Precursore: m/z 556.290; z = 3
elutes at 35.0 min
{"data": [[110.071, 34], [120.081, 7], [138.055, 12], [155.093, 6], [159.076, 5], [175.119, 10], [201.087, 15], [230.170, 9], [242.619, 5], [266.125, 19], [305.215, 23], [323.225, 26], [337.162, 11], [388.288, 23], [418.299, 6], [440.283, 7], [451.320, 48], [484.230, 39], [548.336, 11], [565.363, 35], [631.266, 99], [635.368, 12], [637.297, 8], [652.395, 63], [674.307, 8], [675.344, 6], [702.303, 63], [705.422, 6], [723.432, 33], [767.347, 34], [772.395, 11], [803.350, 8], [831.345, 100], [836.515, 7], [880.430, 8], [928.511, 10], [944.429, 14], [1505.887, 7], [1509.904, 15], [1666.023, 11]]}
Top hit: HQAFM[Oxidation]AELASNK[TMTpro]
Reliability: 0.99
Bond coverage: 10 of 11 | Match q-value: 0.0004 | Observed mass: 1665.848 Da | Order not shown by the fragments: H1-Q2
Marked peaks: 110.07 immonium H; 120.08 immonium F; 159.08 internal AS; 201.09 internal AE; 242.62 b4 2+; 266.13 b2; 305.22 tag ion; 337.16 b3; 451.32 y1; 484.23 b4; 548.34 y2-NH3; 565.36 y2; 631.27 b5; 635.37 y3-NH3; 652.40 y3; 674.31 a6; 702.30 b6; 705.42 y4-H2O; 723.43 y4; 767.35 b7-CH4SO; 803.35 a7; 831.35 b7; 836.52 y5; 880.43 b8-CH4SO; 944.43 b8

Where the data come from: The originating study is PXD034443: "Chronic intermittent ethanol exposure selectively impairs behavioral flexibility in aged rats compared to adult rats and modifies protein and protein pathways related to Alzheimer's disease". Species sampled: Rattus norvegicus. The peptides come from proteins digested with trypsin. MS used: Q Exactive HF.